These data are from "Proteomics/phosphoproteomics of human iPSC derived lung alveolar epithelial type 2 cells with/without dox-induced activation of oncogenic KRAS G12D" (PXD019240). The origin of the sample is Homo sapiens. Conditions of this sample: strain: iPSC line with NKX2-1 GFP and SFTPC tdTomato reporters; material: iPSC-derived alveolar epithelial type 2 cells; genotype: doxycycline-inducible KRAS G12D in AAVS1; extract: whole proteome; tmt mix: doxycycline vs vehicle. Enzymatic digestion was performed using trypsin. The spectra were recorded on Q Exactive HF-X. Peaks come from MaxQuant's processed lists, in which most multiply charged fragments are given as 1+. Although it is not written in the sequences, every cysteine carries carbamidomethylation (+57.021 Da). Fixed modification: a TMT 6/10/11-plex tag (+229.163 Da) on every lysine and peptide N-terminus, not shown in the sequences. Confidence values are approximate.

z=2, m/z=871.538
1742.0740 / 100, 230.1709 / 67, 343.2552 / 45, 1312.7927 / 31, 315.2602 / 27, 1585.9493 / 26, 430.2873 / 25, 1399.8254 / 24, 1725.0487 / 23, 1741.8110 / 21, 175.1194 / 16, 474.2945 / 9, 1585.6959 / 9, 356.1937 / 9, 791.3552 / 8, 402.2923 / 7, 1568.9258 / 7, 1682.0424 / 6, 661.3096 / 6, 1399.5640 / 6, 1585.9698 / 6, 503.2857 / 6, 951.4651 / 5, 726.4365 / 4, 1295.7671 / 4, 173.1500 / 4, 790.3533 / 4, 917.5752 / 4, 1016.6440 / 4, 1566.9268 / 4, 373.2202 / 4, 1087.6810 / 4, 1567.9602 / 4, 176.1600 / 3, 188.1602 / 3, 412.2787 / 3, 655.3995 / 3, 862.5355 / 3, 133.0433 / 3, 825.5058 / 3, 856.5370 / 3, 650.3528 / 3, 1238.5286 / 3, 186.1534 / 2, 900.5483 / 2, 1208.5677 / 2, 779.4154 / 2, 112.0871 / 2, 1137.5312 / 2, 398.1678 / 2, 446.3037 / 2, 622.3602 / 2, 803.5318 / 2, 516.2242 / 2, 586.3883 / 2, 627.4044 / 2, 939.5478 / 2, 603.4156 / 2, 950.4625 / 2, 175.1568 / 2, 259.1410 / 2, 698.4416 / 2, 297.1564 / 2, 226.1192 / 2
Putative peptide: LSPQAVNSIAKR
Est. probability: 99%
Modified residues: only the fixed ones
Monoisotopic mass: 1741.0616 Da
Intensity explained: 66%
Backbone bonds with an ion: 8 of 11
Source protein: Sorcin (SRI, P30626)
Precursor neutral mass: 1741.061 Da
Annotation:
1742.0740 / 100 = prec, 230.1709 / 67 = whole tag, 343.2552 / 45 = b1, 1312.7927 / 31 = y10, 315.2602 / 27 = a1, 1585.9493 / 26 = n/a, 430.2873 / 25 = b2, 1399.8254 / 24 = y11, 1725.0487 / 23 = n/a, 1741.8110 / 21 = n/a, 175.1194 / 16 = y1, 474.2945 / 9 = n/a, 1585.6959 / 9 = n/a, 356.1937 / 9 = n/a, 791.3552 / 8 = n/a, 402.2923 / 7 = a2, 1568.9258 / 7 = n/a, 1682.0424 / 6 = n/a, 661.3096 / 6 = n/a, 1399.5640 / 6 = n/a, 1585.9698 / 6 = n/a, 503.2857 / 6 = n/a, 951.4651 / 5 = n/a, 726.4365 / 4 = b5, 1295.7671 / 4 = y10-NH3, 173.1500 / 4 = n/a, 790.3533 / 4 = n/a, 917.5752 / 4 = y6, 1016.6440 / 4 = y7, 1566.9268 / 4 = n/a, 373.2202 / 4 = n/a, 1087.6810 / 4 = y8, 1567.9602 / 4 = b11, 176.1600 / 3 = n/a, 188.1602 / 3 = n/a, 412.2787 / 3 = b2-H2O, 655.3995 / 3 = b4, 862.5355 / 3 = prec-H2O++, 133.0433 / 3 = n/a, 825.5058 / 3 = b6, 856.5370 / 3 = n/a, 650.3528 / 3 = n/a, 1238.5286 / 3 = n/a, 186.1534 / 2 = n/a, 900.5483 / 2 = y6-NH3, 1208.5677 / 2 = n/a, 779.4154 / 2 = n/a, 112.0871 / 2 = imm. R-NH3, 1137.5312 / 2 = n/a, 398.1678 / 2 = n/a, 446.3037 / 2 = n/a, 622.3602 / 2 = n/a, 803.5318 / 2 = y5, 516.2242 / 2 = n/a, 586.3883 / 2 = y3-NH3, 627.4044 / 2 = a4, 939.5478 / 2 = b7, 603.4156 / 2 = y3, 950.4625 / 2 = n/a, 175.1568 / 2 = n/a, 259.1410 / 2 = n/a, 698.4416 / 2 = a5, 297.1564 / 2 = int(PQA), 226.1192 / 2 = n/a